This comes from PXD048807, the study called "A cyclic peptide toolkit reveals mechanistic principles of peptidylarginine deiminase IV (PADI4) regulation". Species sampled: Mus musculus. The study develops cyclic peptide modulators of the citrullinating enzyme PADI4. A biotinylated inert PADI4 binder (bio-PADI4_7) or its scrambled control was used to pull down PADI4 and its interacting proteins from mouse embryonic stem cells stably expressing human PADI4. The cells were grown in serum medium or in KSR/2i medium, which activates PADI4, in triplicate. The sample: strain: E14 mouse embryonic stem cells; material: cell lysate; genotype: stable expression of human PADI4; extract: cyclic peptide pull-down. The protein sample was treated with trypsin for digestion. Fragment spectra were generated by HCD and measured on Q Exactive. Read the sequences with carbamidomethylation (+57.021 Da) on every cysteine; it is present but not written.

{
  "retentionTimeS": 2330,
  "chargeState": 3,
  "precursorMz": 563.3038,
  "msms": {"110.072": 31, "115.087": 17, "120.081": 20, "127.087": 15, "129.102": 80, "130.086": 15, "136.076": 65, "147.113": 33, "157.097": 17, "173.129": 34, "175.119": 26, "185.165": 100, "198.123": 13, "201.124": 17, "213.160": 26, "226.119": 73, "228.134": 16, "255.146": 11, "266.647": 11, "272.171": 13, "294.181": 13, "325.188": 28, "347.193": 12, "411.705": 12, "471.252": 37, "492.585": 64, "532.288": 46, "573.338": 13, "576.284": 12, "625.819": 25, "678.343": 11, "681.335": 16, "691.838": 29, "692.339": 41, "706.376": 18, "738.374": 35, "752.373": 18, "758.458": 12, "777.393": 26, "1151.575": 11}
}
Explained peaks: 147.113 -> y1, 347.193 -> y3, 411.705 -> y7++, 576.284 -> y10++, 625.819 -> y11++, 738.374 -> y13++, 492.585 -> y13+++, 213.160 -> b2, 129.102 -> y1-H2O, 130.086 -> y1-NH3, 681.335 -> y12-NH3++, 706.376 -> y13-CH4SO++, 185.165 -> a2, 325.188 -> PQV internal
Leading candidate: VIPQVTVEM[+15.9949]KAEAEK, probability 0.90
Modified residues: oxidation on M9
Chemical formula: C73H126N18O25S
Monoisotopic mass: 1686.8862 Da
Precursor mass error: +2.0 ppm
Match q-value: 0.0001
Source protein: DNA topoisomerase 2-alpha (Top2a, Q01320)
Position in protein: 1217-1231
Measured neutral mass: 1686.890 Da